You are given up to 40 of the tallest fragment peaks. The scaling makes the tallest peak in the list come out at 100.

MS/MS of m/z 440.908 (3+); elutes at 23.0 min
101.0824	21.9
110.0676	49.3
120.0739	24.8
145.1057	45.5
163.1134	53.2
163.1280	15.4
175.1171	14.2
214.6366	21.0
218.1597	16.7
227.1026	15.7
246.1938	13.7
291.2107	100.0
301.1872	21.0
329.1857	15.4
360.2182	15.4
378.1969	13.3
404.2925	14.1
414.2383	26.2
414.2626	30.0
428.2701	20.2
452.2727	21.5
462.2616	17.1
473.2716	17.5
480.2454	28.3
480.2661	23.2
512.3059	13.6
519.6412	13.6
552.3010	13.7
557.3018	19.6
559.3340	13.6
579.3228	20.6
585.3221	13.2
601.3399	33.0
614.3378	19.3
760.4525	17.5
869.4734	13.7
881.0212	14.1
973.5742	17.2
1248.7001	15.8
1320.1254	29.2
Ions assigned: y_1+ +K[iTRAQ4plex] = 291.2107 | y_2+ +H = 428.2701 | y_2++ = 214.6366 | y_4+ +DA = 614.3378 | b_3+ +[iTRAQ4plex]-TSF = 480.2661 | b_4+ +V = 579.3228 | a_1+ = 218.1597 | immonium H = 110.0676
Assignment: [iTRAQ4plex]-TSFVQDAHK[iTRAQ4plex]
Confidence: firm, 98%
Also possible: none close
Modified residues: an iTRAQ 4-plex tag on the N-terminus and an iTRAQ 4-plex tag on K9
Elemental formula: C53[13C]6H93N15[15N]2O17
Share of listed intensity explained: 29%
Residues the ladder does not order: T1-F3, D6-A7

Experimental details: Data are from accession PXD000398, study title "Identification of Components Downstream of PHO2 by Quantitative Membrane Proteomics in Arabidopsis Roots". The analysed material came from Arabidopsis thaliana. Sample details: material: root; fraction: SCX fraction 48. The proteins were cleaved with trypsin. The instrument in this experiment was TripleTOF 5600.